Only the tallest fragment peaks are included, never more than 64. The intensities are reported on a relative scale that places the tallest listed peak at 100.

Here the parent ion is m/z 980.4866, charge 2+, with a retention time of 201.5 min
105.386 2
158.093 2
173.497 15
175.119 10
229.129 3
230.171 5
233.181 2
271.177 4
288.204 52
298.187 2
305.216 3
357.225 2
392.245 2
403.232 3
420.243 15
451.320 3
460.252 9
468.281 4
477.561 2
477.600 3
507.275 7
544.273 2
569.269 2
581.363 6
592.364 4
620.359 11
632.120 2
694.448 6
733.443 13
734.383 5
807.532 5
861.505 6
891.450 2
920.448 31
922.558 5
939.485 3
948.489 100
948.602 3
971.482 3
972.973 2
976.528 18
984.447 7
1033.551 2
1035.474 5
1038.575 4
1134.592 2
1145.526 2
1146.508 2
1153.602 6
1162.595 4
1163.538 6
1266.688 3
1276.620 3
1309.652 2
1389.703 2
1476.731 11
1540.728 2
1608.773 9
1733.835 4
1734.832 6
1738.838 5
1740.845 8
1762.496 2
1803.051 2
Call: (tmtpro)-DSLLQDGEFTM(ox)DLR (confidence 99%)
Mods: a TMTpro tag on the N-terminus and oxidation on M11
Chemical formula: C77[13C]7H135N19[15N]2O30S
Calculated monoisotopic mass: 1958.9580 Da
Matched intensity: 72%
Bonds covered: 12 of 13
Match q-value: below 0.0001
Order not shown by the fragments: T10-M11
Annotated peaks:
mz,ion
158.093,y1-NH3+
175.119,y1+
271.177,y2-NH3+
288.204,y2+
305.216,intact tag
392.245,a1+
403.232,y3+
420.243,b1+
507.275,b2+
592.364,a3+
620.359,b3+
733.443,b4+
734.383,y6-CH4SO+
861.505,b5+
920.448,y8-CH4SO+
948.489,precursor-CH4SO++
971.482,precursor-H2O++
976.528,b6+
984.447,y8+
1033.551,b7+
1035.474,y9-CH4SO+
1134.592,a8+
1162.595,b8+
1163.538,y10-CH4SO+
1276.620,y11-CH4SO+
1309.652,b9+
1389.703,y12-CH4SO+
1476.731,y13-CH4SO+
1540.728,y13+
1608.773,b12-CH4SO+

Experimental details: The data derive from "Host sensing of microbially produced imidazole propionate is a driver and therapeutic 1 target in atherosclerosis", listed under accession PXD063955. Material from Mus musculus was analysed. For digestion, trypsin was used. Spectra were recorded on Orbitrap Fusion using HCD fragmentation.